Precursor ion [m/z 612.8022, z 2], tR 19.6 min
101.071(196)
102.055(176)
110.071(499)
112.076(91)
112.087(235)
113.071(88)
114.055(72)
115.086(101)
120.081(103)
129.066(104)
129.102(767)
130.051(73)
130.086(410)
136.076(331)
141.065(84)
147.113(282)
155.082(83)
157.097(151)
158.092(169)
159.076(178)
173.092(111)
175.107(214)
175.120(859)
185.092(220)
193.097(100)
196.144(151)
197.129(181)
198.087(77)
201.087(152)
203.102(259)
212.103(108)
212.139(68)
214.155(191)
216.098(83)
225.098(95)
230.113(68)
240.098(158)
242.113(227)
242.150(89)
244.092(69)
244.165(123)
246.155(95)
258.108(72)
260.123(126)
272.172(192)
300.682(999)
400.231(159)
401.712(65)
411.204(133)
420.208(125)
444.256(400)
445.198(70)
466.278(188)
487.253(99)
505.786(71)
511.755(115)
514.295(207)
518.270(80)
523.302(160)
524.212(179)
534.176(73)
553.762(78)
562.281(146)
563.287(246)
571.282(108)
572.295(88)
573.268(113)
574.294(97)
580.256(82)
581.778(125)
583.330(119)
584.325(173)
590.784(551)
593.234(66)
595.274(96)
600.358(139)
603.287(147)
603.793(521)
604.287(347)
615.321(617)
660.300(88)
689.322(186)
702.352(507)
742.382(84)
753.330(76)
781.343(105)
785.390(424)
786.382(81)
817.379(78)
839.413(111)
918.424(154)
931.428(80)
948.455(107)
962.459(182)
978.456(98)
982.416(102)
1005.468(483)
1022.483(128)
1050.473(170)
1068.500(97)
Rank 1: TTGYSDRPTAR
Estimated confidence: 99%
Lower-ranked matches: none
PTMs: none
Precursor error: +0.3 ppm
Cleavages seen: 8 of 10
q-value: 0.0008
Order taken from the database: S5-D6, P8-T9
Fragment ions: 175.120 y_1, 246.155 y_2, 444.256 y_4, 600.358 y_5, 300.682 y_5++, 401.712 y_7++, 1022.483 y_9, 511.755 y_9++, 562.281 y_10++, 203.102 b_2, 260.123 b_3, 781.343 b_7, 1050.473 b_10, 158.092 y_1-NH3, 583.330 y_5-NH3, 785.390 y_7-NH3, 948.455 y_8-NH3, 1005.468 y_9-NH3, 553.762 y_10-NH3++, 185.092 b_2-H2O, 242.113 b_3-H2O, 175.107 a_2, 603.793 precursor-H2O++, 604.287 precursor-NH3++, 112.087 Imm-R-NH3, 136.076 Imm-Y

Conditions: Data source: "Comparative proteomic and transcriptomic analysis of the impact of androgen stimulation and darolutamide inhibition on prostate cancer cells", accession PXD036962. Sample origin: Homo sapiens. Androgen-sensitive VCaP prostate cancer cells were stimulated with the synthetic androgen R1881 and treated with the AR antagonist darolutamide, and profiled by label-free proteomics at two time points. The study compares protein responses with transcript responses to androgen stimulation and AR inhibition. Conditions of this sample: strain: VCaP; material: prostate cancer cell line. For digestion, trypsin was used. The mass spectrometer used was Q Exactive Plus, with HCD as the fragmentation method.